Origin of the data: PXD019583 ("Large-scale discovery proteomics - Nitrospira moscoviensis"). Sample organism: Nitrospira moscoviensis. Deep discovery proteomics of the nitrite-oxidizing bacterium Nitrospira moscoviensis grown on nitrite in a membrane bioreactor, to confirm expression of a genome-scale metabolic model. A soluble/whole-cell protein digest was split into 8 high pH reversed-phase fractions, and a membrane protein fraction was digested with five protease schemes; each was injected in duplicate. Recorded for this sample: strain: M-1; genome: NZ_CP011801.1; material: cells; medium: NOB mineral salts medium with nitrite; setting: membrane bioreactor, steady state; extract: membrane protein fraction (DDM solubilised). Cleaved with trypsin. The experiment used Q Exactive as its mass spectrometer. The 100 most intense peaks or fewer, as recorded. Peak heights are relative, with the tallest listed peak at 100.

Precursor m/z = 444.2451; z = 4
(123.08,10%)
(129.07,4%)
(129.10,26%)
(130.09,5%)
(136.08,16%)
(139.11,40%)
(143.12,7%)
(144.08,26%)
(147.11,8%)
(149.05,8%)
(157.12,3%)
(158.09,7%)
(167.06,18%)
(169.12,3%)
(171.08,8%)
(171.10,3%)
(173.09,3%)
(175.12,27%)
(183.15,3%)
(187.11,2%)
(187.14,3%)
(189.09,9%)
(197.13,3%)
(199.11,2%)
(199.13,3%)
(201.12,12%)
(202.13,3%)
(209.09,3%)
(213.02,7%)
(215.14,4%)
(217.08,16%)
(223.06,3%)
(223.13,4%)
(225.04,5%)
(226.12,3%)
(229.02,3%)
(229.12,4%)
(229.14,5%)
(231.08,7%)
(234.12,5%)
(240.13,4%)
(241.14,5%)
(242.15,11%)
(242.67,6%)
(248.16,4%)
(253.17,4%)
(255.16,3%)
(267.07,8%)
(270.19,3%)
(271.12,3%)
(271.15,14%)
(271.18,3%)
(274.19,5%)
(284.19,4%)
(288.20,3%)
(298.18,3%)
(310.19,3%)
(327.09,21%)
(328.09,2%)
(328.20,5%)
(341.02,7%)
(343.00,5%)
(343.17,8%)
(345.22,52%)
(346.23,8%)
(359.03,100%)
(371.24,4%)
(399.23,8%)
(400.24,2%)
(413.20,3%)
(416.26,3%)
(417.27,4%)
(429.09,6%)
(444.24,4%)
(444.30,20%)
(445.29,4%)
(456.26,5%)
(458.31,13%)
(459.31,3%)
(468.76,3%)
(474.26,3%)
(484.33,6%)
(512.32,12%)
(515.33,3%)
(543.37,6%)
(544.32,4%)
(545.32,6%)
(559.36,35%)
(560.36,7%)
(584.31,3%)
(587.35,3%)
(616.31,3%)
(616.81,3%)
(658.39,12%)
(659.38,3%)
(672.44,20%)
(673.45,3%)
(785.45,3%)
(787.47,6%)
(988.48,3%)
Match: IRELM(ox)AEEKDVVGLR
Match confidence: 0.99
Modifications: oxidation on M5; Formula: C75H132N22O25S; Mass error: +3.3 ppm; Explained intensity: 20%; Bonds covered: 9 of 14; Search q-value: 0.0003; Species: Nitrospira moscoviensis; Observed mass: 1772.951 Da
Fragment matches: y1+ at 175.12 | y2+ at 288.20 | y3+ at 345.22 | y5+ at 543.37 | y6+ at 658.39 | b2+ at 270.19 | b3+ at 399.23 | b4+ at 512.32 | b8+ at 988.48 | b10++ at 616.31 | y1-NH3+ at 158.09 | y2-NH3+ at 271.18 | y3-NH3+ at 328.20 | b2-NH3+ at 253.17 | a3+ at 371.24 | a4+ at 484.33 | y3+ 13C at 346.23 | b3+ 13C at 400.24 | b10++ 13C at 616.81